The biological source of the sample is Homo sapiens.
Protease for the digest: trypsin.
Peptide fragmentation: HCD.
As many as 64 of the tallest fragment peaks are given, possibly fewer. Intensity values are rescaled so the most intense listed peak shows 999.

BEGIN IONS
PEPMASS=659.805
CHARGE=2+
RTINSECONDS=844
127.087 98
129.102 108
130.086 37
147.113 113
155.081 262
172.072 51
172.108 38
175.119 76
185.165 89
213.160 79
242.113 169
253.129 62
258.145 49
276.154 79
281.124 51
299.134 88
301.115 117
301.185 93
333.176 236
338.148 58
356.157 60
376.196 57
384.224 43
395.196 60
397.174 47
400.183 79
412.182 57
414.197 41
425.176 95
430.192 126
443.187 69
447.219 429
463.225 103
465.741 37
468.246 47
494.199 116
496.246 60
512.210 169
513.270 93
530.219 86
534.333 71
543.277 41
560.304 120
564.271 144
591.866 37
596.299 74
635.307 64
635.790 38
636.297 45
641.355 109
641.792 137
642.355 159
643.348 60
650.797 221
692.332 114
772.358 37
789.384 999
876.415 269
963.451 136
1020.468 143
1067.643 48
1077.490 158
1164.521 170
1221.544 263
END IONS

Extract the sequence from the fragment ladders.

A neutral mass of 1317.595 Da follows from the precursor at m/z 659.805 with charge 2+.

y series | from C-terminus | start H2O + H+ (19.018):
y1 175.119: +156.101 = R
y ion 376.196: +201.077 = perhaps N + S (order unknown)
y ion 463.225: +87.029 = S
y ion 564.271: +101.046 = T
y ion 635.307: +71.036 = A
y ion 692.332: +57.025 = G
y ion 789.384: +97.052 = P
y ion 876.415: +87.031 = S
y ion 963.451: +87.036 = S
y ion 1020.468: +57.017 = G
y ion 1077.490: +57.022 = G
y ion 1164.521: +87.031 = S
y ion 1221.544: +57.023 = G
Last y -> MH+ (whole peptide): 97.06 = P

b ions, from the N-terminus, starting at a proton (1.007):
b2 155.081: +154.074 = perhaps G + P (order unknown)
b3 242.113: +87.032 = S
b4 299.134: +57.021 = G
b5 356.157: +57.023 = G
b6 443.187: +87.030 = S
b7 530.219: +87.032 = S

These steps get as far as PGSGGSSPGATS[201.077 Da]R, leaving the gaps open.

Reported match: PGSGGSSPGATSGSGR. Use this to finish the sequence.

201.077 = GSG (calculated 201.075)
The whole peptide comes to 1317.591 Da, against 1317.595 measured.

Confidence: 0.99
Fragment assignments:
- a2, 127.087
- b2, 155.081
- y1, 175.119
- b3, 242.113
- b4-H2O, 281.124
- b4, 299.134
- b5-H2O, 338.148
- b5, 356.157
- y4, 376.196
- y9++, 395.196
- int(PGATS), 414.197
- b6-H2O, 425.176
- b6, 443.187
- y5, 463.225
- b7-H2O, 512.210
- b7, 530.219
- y6, 564.271
- y7, 635.307
- p-H2O++, 650.797
- y8, 692.332
- y9-NH3, 772.358
- y9, 789.384
- y10, 876.415
- y11, 963.451
- y12, 1020.468
- y13, 1077.490
- y14, 1164.521
- y15, 1221.544